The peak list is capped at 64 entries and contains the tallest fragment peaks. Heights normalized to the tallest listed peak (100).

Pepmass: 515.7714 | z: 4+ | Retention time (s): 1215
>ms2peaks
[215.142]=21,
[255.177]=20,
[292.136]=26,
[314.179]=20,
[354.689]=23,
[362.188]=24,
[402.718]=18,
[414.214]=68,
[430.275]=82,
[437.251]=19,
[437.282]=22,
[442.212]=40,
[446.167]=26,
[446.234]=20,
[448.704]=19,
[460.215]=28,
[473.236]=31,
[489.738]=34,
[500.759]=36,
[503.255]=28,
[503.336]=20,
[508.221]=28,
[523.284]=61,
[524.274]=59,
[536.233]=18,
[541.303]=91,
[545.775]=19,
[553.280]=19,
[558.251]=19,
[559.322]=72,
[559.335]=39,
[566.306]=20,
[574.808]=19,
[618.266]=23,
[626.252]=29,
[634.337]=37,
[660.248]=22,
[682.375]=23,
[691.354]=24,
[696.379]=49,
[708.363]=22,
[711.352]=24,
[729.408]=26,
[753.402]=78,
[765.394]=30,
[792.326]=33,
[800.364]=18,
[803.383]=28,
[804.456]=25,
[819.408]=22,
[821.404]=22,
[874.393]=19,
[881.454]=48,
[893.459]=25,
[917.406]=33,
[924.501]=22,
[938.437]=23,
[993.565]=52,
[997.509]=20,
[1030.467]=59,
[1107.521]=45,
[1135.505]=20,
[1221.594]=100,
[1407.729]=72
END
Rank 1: KLYHPSLPENQGHEIAAR
Confidence: 0.90
Close rivals: none
Modifications: none
Precursor error: -1.7 ppm
Matched intensity: 37%
Bonds covered: 7 of 17
Protein match: Cystathionine gamma-synthase (metB, P00935)
Explained peaks:
b6-H2O++ 354.69
int(LYH) 414.21
y4 430.28
y9-NH3++ 489.74
int(PSLPE) 524.27
y5-H2O 541.30
y5 559.32
y6 696.38
y13++ 711.35
y7 753.40
y15-H2O++ 819.41
y8 881.45
y10-NH3 1107.52
y11 1221.59

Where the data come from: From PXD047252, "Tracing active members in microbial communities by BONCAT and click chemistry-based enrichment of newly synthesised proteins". Species in the dataset: Saccharomyces cerevisiae and Escherichia coli str. K-12 substr. W3110. Sample conditions: extract: newly synthesised protein eluate (amino acid-blocked streptavidin beads). Protein digestion was performed with trypsin. What were the spectra measured on? Bruker Daltonics timsTOF series.